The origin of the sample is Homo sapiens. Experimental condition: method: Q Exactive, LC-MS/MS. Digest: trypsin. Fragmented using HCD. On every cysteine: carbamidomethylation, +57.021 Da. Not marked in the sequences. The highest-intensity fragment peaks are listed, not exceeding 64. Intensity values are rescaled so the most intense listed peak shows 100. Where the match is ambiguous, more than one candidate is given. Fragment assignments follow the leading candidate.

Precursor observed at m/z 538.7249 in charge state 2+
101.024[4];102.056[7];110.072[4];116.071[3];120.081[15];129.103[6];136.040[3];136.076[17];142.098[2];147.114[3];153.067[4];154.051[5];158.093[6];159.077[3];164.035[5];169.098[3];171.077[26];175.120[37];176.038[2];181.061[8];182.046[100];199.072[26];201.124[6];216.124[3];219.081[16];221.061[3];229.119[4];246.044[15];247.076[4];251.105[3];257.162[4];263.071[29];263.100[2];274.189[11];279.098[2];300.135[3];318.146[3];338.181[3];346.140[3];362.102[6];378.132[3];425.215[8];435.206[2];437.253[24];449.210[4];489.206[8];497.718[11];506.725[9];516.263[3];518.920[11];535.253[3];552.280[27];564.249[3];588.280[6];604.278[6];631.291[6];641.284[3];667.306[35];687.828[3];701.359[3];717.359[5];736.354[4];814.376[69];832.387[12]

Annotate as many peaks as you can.
175.120 (y1+) | 274.189 (y2+) | 437.253 (y3+) | 552.280 (y4+) | 667.306 (y5+) | 814.376 (y6+) | 263.071 (b2+) | 158.093 (y1-NH3+) | 257.162 (y2-NH3+) | 535.253 (y4-NH3+) | 199.072 (b2-CH4SO+) | 346.140 (b3-CH4SO+) | 506.725 (precursor-CH4SO++) | 251.105 (internal DY-CO) | 279.098 (internal DY) | 378.132 (internal FDD) | 120.081 (imm. F) | 136.076 (imm. Y)

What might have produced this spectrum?
DM(ox)FDDYVR 99%